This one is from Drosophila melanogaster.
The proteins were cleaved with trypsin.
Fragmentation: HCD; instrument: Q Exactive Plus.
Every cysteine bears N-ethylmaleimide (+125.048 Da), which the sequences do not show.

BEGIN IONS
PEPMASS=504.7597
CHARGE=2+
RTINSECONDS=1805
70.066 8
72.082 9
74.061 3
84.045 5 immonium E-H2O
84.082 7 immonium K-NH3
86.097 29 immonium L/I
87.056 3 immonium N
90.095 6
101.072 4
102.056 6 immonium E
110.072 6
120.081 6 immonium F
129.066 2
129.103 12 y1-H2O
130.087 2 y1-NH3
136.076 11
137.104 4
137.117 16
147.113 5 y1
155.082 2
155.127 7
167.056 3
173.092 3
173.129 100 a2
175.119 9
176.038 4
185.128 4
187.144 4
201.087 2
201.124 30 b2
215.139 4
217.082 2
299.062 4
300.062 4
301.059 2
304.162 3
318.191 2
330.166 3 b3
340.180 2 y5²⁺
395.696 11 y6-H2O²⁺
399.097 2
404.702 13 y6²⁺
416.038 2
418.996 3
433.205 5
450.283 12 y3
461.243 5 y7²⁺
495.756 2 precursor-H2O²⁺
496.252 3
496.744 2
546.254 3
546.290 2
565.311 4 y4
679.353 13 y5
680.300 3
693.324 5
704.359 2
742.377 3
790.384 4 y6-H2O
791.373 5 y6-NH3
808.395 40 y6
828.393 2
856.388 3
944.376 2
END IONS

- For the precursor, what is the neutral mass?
  Neutral mass: 1007.505 Da; formula: (m/z − 1.00728) × 2.

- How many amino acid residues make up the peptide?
  It contains 8 residues.

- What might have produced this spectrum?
  SIENDFRK
Match confidence: secure

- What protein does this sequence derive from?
  Large ribosomal subunit protein uL3 (RpL3, O16797), residues 145 to 152; it is shared, with other genes numbering 2.

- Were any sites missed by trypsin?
  1, namely after R7.